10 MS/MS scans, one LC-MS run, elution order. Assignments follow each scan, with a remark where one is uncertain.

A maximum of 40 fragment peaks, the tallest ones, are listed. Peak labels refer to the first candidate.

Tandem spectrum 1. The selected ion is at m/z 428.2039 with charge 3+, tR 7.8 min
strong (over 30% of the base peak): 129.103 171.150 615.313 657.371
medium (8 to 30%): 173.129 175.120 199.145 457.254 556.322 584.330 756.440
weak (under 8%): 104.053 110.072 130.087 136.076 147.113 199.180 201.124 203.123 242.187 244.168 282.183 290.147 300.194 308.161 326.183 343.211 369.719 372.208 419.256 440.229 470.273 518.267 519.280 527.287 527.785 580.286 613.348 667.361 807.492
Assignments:
175.120 y1
290.147 y2
136.076 imm(Y)
Suggested sequence: YNDKLEETDR, 60%
Likely also present: VVTVNPAR, charge 2, m/z 428.26; its peaks: b2 199.145, b3 300.194, y3 343.211, y4 457.254, y5 556.322, y6 657.371, y7 756.440

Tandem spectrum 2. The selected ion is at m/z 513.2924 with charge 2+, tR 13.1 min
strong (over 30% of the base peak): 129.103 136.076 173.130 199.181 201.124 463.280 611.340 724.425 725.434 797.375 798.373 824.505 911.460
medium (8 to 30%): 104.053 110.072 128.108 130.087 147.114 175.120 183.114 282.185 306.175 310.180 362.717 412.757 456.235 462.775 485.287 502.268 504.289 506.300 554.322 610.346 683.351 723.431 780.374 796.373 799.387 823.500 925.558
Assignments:
175.120 y1
504.289 p-H2O(2+)
110.072 imm(H)
462.775 y8(2+)
Suggested sequence: TSIIGHELR, 90%
Molecular formula: C44H76N14O14
Share of listed intensity explained: 7%
Bonds covered: 2 of 8
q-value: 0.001
Source protein: dTDP-4-dehydrorhamnose reductase (DEACI_0990, A0A8S0XVH4)
Residues: 165-173
Organism: Acididesulfobacillus acetoxydans

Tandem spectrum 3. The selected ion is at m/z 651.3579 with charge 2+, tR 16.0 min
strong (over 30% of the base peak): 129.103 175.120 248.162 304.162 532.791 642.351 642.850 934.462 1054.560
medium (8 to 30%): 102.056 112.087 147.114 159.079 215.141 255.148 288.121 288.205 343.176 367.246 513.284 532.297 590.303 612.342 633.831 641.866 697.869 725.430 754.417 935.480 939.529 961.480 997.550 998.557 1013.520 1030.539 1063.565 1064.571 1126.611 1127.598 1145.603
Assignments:
129.103 y1-H2O
642.850 p-NH3(2+)
642.351 p-H2O(2+)
1054.560 b10
248.162 y2
1127.598 y11-H2O
939.529 b9
147.114 y1
1145.603 y11
343.176 b3
725.430 b7
513.284 b5
612.342 b6
112.087 imm(R-NH3)
Suggested sequence: RADGIVLVDDTK, 99%
Molecular formula: C55H96N16O20
Share of listed intensity explained: 50%
Bonds covered: 8 of 11
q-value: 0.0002
Source protein: 4Fe-4S ferredoxin-type, iron-sulphur binding domain protein (DEACI_1012, A0A8S0W772)
Residues: 80-91
Organism: Acididesulfobacillus acetoxydans

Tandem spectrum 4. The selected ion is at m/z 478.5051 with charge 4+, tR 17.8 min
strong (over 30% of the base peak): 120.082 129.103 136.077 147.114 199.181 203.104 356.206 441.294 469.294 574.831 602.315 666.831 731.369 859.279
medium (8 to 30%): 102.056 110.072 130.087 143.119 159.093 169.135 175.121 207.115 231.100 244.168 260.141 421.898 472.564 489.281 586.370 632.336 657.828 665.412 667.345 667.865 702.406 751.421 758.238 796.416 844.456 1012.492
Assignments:
469.294 b4
356.206 b3
136.077 imm(Y)
129.103 y1-H2O
441.294 a4
147.114 y1
120.082 imm(F)
244.168 y2
102.056 imm(E)
796.416 y7
1012.492 y9
110.072 imm(H)
130.087 y1-NH3
665.412 b6
Suggested sequence: RAQIPVAYSEGFNPHPK, 90%
Molecular formula: C87H131N25O24
Share of listed intensity explained: 42%
Bonds covered: 7 of 16
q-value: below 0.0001
Source protein: Radical SAM-linked protein (DEACI_0049, A0A8S0XUH5)
Residues: 31-47
Organism: Acididesulfobacillus acetoxydans

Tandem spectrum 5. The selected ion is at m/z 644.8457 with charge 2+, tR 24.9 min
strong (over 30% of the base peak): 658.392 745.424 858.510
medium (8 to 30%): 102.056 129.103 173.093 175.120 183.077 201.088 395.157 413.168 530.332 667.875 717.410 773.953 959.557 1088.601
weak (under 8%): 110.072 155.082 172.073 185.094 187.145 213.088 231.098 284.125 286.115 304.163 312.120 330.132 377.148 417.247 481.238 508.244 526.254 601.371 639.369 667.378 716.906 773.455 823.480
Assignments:
745.424 y7
658.392 y6
858.510 y8
959.557 y9
413.168 b4-H2O
201.088 b2
1088.601 y10
183.077 b2-H2O
175.120 y1
173.093 a2
102.056 a1
530.332 y4
312.120 b3-H2O
213.088 int ET-H2O
417.247 y3
231.098 int ET
601.371 y5
330.132 b3
304.163 y2
526.254 b5-H2O
Suggested sequence: EAETLSGALLER, 99%
Molecular formula: C54H93N15O21
Share of listed intensity explained: 67%
Bonds covered: 10 of 11
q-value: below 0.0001
Source protein: CRISPR-associated protein, Cmr3 (DEACI_0432, A0A8S0Y4A1)
Residues: 127-138
Organism: Acididesulfobacillus acetoxydans

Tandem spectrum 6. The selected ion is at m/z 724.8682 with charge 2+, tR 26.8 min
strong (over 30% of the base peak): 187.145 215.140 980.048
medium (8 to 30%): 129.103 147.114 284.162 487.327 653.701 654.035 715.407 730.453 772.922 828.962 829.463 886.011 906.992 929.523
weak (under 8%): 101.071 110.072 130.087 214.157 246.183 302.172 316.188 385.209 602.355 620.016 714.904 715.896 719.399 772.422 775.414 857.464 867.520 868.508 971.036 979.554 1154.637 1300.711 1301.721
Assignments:
101.071 a1
775.414 y6
214.157 a2
Suggested sequence: QLAEMTPEQFVR, 60%

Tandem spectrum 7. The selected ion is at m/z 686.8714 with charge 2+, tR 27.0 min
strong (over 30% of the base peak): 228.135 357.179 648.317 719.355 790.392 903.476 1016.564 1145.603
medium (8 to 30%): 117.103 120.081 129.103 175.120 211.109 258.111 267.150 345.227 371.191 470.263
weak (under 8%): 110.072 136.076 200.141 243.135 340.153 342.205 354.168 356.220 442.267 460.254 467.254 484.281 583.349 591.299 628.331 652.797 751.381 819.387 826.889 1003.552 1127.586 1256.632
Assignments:
790.392 y8
1145.603 y11
903.476 y9
719.355 y7
228.135 b2
648.317 y6
357.179 b3
1016.564 y10
211.109 b2-NH3
470.263 b4
258.111 int QE
175.120 y1
345.227 y3
243.135 int EL
628.331 y12-H2O(2+)
484.281 int QELL
200.141 a2
591.299 y5
1127.586 b11
583.349 b5
340.153 b3-NH3
442.267 a4
460.254 y4
356.220 int ELL
1256.632 y12-NH3
Suggested sequence: VQELLAAGMDVAR, 99%
Molecular formula: C58H101N17O19S
Share of listed intensity explained: 82%
Bonds covered: 11 of 12
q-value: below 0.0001
Source protein: Pyruvate kinase (DEACI_2592, A0A8S0WZE6)
Residues: 20-32
Organism: Acididesulfobacillus acetoxydans

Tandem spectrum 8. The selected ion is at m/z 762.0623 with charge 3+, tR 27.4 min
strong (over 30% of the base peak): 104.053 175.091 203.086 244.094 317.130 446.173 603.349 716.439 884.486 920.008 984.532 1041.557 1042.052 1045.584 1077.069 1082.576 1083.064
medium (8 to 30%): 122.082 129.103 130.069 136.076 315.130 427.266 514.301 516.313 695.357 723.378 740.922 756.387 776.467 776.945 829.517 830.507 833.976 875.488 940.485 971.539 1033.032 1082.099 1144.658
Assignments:
175.091 a2
1042.052 y21(2+)+i
104.053 imm(M)
203.086 b2
920.008 y19(2+)
603.349 y7
1041.557 y21(2+)
716.439 y8
884.486 y18(2+)
317.130 b3
984.532 y20(2+)
1077.069 y22(2+)
446.173 b4
1045.584 y11
244.094 int NE
514.301 y11-H2O(2+)
875.488 y18-H2O(2+)
315.130 int ANE
829.517 y9
940.485 b18-NH3(2+)
833.976 y17(2+)
1033.032 y21-NH3(2+)
740.922 y15(2+)
756.387 p-NH3(3+)
516.313 y6
1144.658 y12
Suggested sequence: MANEATDAHAKVSELISKAGGIA, 99%
Molecular formula: C96H162N28O34S
Share of listed intensity explained: 75%
Bonds covered: 13 of 22
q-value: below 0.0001
Source protein: Spore coat protein CotF-like (DEACI_2497, A0A8S0W3M0)
Residues: 43-65
Organism: Acididesulfobacillus acetoxydans

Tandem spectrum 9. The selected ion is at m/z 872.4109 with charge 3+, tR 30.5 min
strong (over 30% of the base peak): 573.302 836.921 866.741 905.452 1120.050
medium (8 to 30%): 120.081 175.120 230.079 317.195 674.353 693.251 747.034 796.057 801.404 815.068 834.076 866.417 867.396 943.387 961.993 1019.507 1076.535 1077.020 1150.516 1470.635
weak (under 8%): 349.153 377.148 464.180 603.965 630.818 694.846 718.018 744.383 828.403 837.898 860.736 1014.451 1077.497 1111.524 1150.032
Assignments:
573.302 y10(2+)
905.452 y16(2+)
866.741 p-NH3(3+)
836.921 y15(2+)
1120.050 y20(2+)
961.993 y17(2+)
834.076 y23(3+)
120.081 imm(F)
801.404 y14(2+)
866.417 p-H2O(3+)
317.195 y3
1019.507 y18(2+)
1076.535 y19(2+)
1470.635 b14
693.251 b7
796.057 y21(3+)
230.079 b3
674.353 y6
815.068 y22(3+)
175.120 y1
349.153 a4
694.846 y12(2+)
1150.032 b21(2+)
828.403 y15-NH3(2+)
377.148 b4
630.818 y11(2+)
744.383 y13(2+)
464.180 b5
1111.524 y20-NH3(2+)
Suggested sequence: DGGFSNDIHANVQDVRTDIEDAAR, 99%
Molecular formula: C107H167N35O42
Share of listed intensity explained: 86%
Bonds covered: 17 of 23
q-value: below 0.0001
Source protein: Phage shock protein, PspC, N-terminal (DEACI_0503, A0A8S0WWH1)
Residues: 76-99
Organism: Acididesulfobacillus acetoxydans

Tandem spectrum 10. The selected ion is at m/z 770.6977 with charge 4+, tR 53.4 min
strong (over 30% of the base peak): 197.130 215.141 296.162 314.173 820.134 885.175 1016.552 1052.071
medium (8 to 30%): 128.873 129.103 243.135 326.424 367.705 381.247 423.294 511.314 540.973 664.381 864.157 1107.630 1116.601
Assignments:
885.175 y25(3+)
314.173 b3
197.130 int PV
215.141 a2
1052.071 y20(2+)
1016.552 y19(2+)
296.162 b3-H2O
243.135 b2
129.103 y1-H2O
Suggested sequence: ELALPVILKANGLDALNDLVEKAQALGYK, 60%

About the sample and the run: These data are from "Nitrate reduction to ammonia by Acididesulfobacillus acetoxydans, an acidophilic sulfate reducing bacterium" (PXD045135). The sample derives from Acididesulfobacillus acetoxydans. Experimental condition: strain: DSM 29876; material: cells; medium: anoxic basal medium with glycerol and yeast extract; time: mid-exponential phase; treatment: nitrate as electron acceptor (20 mM nitrate). Protease used: trypsin. The instrument was Orbitrap Exploris 480, and the fragmentation method was HCD.